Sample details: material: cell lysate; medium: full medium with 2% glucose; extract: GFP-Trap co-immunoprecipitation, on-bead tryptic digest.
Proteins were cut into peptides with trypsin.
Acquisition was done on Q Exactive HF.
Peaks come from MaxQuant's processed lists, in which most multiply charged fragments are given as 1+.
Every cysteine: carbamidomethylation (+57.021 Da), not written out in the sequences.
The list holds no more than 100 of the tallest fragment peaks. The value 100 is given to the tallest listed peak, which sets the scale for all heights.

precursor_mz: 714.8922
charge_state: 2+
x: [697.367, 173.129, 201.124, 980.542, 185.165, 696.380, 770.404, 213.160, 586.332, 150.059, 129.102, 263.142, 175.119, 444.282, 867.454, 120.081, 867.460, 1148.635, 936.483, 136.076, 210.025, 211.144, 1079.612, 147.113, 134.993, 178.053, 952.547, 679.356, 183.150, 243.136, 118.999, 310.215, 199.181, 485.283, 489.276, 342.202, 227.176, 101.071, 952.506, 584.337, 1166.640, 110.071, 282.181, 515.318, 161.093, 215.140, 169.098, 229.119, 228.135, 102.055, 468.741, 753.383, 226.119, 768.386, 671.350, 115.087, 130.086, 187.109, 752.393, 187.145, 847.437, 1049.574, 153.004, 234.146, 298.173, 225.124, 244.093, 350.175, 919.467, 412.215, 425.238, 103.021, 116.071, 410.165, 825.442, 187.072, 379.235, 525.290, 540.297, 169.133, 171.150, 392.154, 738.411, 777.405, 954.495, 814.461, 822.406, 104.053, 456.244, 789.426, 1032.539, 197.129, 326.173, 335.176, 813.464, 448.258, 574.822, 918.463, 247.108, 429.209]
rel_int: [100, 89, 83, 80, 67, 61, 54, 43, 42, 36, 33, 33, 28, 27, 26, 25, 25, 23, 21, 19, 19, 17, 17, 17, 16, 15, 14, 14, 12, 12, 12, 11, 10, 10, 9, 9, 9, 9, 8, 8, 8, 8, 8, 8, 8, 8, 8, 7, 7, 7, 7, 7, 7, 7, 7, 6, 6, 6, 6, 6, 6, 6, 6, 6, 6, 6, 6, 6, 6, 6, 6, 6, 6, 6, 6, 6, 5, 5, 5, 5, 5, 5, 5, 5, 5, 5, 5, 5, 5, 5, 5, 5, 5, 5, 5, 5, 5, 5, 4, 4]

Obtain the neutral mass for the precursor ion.
(m/z − 1.00728) × 2 = 1427.770 Da.

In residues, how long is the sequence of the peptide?
Residues: 13.

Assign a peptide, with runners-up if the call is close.
- VLENKADPLVSLM, firm, 99%

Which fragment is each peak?
102.055: Imm-E, 104.053: Imm-M, 150.059: y1, 185.165: a2, 213.160: b2, 263.142: y2, 310.215: int. PLV, 326.173: int. DPL, 342.202: b3, 350.175: y3, 425.238: int. DPLV, 429.209: int. NKAD, 456.244: b4, 574.822: b11-H2O 2+, 584.337: b5, 752.393: b7-H2O, 753.383: b7-NH3, 770.404: b7, 867.454: b8, 952.547: a9, 980.542: b9, 1079.612: b10, 1148.635: b11-H2O, 1166.640: b11

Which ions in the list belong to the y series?
y1, y2 and y3.

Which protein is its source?
26S proteasome regulatory subunit 8 homolog (RPT6, Q01939, Saccharomyces cerevisiae), residues 125 to 137.

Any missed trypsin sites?
n = 1; after K5.

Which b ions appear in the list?
b2, b3, b4, b5, b7, b8, b9, b10 and b11.